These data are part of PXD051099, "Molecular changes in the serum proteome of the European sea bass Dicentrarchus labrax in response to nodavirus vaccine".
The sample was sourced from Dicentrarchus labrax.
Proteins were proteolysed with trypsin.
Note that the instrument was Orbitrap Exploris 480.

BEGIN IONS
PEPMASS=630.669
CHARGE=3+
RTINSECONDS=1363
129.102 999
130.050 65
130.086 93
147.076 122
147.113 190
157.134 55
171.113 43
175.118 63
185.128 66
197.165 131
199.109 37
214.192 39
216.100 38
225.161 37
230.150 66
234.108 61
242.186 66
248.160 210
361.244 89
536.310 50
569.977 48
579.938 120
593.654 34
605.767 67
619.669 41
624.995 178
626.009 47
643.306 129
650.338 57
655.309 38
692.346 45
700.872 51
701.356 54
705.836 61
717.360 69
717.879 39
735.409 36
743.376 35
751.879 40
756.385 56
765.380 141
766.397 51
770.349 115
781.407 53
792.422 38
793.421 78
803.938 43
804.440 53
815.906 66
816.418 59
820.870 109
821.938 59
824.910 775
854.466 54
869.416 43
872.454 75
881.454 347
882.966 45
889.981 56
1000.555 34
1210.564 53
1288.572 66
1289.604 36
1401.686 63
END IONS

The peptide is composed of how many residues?
The peptide is 16 residues long.

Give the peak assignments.
129.102 y1-H2O, 824.910 y14++, 881.454 y15++, 248.160 y2, 147.113 y1, 624.995 p-NH3+++, 765.380 b13++, 130.086 y1-NH3, 361.244 y3, 872.454 b15++, 717.360 y12++, 815.906 y14-H2O++, 230.150 y2-H2O, 242.186 b2, 821.938 b14++, 650.338 b11++, 756.385 b13-H2O++, 781.407 y13++, 700.872 b12++, 692.346 b12-NH3++, 214.192 a2, 792.422 y7, 216.100 internal SQ, 225.161 b2-NH3

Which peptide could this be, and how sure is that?
KISQLNREESNTELTK
Chance of being right: 99%